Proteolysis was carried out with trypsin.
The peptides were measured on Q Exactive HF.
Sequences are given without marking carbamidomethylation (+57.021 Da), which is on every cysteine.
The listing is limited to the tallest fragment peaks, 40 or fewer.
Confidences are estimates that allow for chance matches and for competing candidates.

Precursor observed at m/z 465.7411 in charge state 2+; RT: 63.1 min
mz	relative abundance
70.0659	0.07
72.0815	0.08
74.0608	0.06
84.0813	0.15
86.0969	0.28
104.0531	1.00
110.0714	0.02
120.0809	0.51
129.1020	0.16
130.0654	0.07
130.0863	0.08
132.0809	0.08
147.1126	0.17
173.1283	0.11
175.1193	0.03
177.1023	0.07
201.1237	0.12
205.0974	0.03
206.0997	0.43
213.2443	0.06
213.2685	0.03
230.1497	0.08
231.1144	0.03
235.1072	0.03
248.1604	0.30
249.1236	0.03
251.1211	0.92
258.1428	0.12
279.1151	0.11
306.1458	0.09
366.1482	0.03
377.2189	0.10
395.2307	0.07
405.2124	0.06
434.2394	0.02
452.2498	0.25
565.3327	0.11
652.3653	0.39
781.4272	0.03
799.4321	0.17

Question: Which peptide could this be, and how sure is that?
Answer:
- MFSIGFTK (confident, 99%)

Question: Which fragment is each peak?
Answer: 147.1126 = y1; 248.1604 = y2; 395.2307 = y3; 452.2498 = y4; 565.3327 = y5; 652.3653 = y6; 799.4321 = y7; 279.1151 = b2; 366.1482 = b3; 129.1020 = y1-H2O; 130.0863 = y1-NH3; 230.1497 = y2-H2O; 377.2189 = y3-H2O; 434.2394 = y4-H2O; 781.4272 = y7-H2O; 251.1211 = a2; 173.1283 = int. SI-CO; 177.1023 = int. GF-CO; 201.1237 = int. SI; 205.0974 = int. GF; 231.1144 = int. FT-H2O; 235.1072 = int. FS; 249.1236 = int. FT; 258.1428 = int. SIG; 306.1458 = int. GFT; 405.2124 = int. FSIG; 74.0608 = Imm-T; 84.0813 = Imm-K-NH3; 86.0969 = Imm-L/I; 104.0531 = Imm-M; 120.0809 = Imm-F

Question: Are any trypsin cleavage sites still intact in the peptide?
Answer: None were missed.